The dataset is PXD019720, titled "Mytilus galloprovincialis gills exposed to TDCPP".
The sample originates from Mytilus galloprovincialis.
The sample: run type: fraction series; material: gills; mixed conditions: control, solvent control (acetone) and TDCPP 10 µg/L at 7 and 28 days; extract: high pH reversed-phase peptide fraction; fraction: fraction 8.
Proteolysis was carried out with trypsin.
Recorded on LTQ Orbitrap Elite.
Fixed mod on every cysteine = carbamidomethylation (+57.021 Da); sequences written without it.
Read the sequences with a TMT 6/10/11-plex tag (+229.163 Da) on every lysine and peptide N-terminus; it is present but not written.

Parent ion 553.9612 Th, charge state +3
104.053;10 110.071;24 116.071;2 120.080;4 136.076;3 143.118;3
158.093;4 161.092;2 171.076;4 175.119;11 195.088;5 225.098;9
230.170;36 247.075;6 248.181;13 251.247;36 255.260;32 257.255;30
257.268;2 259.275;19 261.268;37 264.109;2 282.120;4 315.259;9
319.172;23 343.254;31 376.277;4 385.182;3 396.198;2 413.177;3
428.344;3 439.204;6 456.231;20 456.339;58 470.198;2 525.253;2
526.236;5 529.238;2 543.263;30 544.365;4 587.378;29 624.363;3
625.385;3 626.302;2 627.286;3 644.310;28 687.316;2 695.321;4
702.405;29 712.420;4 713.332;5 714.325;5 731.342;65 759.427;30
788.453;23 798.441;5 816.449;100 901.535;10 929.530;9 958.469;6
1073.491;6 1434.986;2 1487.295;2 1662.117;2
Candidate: LLMDGGLSTSHGSR 99%
Calculated mass: 1658.8613 Da | Precursor mass error: +0.3 ppm | Intensity explained: 73% | Residues the ladder does not order: G12-S13
Peak labels:
175.119: y1
319.172: y3
456.231: y4
543.263: y5
644.310: y6
731.342: y7
958.469: y10
1073.491: y11
343.254: b1
456.339: b2
587.378: b3
702.405: b4
759.427: b5
816.449: b6
929.530: b7
158.093: y1-NH3
439.204: y4-NH3
525.253: y5-H2O
526.236: y5-NH3
626.302: y6-H2O
627.286: y6-NH3
713.332: y7-H2O
798.441: b6-H2O
315.259: a1
428.344: a2
788.453: a6
901.535: a7
195.088: internal HG
225.098: internal SH
247.075: internal MD
264.109: internal SHG-H2O
282.120: internal SHG
413.177: internal STSH
104.053: M immonium
110.071: H immonium
230.170: cleaved tag